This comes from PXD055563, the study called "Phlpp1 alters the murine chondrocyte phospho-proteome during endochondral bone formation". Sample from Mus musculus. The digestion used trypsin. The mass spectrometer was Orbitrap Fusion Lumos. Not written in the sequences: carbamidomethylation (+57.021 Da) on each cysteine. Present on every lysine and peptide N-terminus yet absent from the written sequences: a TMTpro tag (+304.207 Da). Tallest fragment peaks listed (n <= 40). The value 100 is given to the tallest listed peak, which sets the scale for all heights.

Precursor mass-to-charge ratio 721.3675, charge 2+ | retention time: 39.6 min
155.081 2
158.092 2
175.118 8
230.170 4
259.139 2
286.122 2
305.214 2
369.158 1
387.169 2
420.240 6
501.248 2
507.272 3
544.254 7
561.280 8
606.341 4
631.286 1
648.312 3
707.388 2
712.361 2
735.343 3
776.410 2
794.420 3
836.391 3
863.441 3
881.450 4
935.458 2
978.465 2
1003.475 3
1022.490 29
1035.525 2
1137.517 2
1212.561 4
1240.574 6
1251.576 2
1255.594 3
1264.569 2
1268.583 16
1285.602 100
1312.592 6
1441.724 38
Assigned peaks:
- 158.092: y1-NH3
- 175.118: y1
- 259.139: y2-NH3
- 286.122: PGM internal
- 305.214: tag ion
- 387.169: PGMT internal
- 420.240: b1
- 507.272: b2
- 544.254: y5-NH3
- 561.280: y5
- 606.341: b3
- 631.286: y6-NH3
- 648.312: y6
- 707.388: b4
- 712.361: precursor-H2O++
- 735.343: y7
- 776.410: b5-H2O
- 794.420: b5
- 836.391: y8
- 863.441: b6-H2O
- 881.450: b6
- 935.458: y9
- 1022.490: y10
- 1035.525: b8
- 1441.724: precursor
Suggested sequence: DSVTSSPGMTR (99%)
Mods: only the fixed ones
Molecular formula: C52[13C]7H101N15[15N]2O22S
Theoretical neutral mass: 1440.7203 Da
Cleavages seen: 8 of 10
Protein match: DnaJ homolog subfamily C member 1 (Dnajc1, Q61712)
Position in protein: 374-384
Species: Mus musculus
Observed mass: 1440.720 Da
Residues the ladder does not order: P7-G8, M9-T10